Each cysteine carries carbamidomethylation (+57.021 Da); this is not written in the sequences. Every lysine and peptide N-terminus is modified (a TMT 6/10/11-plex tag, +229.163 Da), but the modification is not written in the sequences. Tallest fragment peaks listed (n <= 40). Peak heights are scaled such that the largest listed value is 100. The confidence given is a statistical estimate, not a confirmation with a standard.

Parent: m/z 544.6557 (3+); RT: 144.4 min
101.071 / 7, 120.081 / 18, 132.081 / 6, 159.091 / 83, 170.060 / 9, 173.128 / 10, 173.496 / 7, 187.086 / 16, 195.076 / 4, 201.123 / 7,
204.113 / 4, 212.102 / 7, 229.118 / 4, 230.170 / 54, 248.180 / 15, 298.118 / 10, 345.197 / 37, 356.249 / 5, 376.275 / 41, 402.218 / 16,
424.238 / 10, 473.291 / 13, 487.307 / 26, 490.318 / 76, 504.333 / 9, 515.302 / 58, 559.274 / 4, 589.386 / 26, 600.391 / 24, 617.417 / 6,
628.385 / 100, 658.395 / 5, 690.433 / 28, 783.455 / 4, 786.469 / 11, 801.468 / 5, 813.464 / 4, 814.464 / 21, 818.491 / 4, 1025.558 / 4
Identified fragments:
376.275: y1 +K
490.318: y2 +N
589.386: y3 +V
690.433: y4 +T
818.491: y5 +Q
345.197: b1 +N(deam)
402.218: b2 +G
515.302: b3 +I
628.385: b4 +L
814.464: b5 +W
473.291: y2-NH3
801.468: y5-NH3
1025.558: b7-H2O
487.307: a3
600.391: a4
786.469: a5
173.128: int TV-CO
201.123: int TV
101.071: immonium Q
159.091: immonium W
230.170: intact tag
Sequences that fit: {"N(deam)GILWQTVNK": "firm"}
Elemental formula: C69[13C]8H124N16[15N]2O20 | Intensity explained: 81% | Bond coverage: 9 of 9 | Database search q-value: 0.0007 | Observed mass: 1630.945 Da

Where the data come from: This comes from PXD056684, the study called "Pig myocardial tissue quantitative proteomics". The sample derives from Sus scrofa domesticus. Cleavage enzyme: trypsin. Spectra from Orbitrap Fusion, fragmentation method HCD.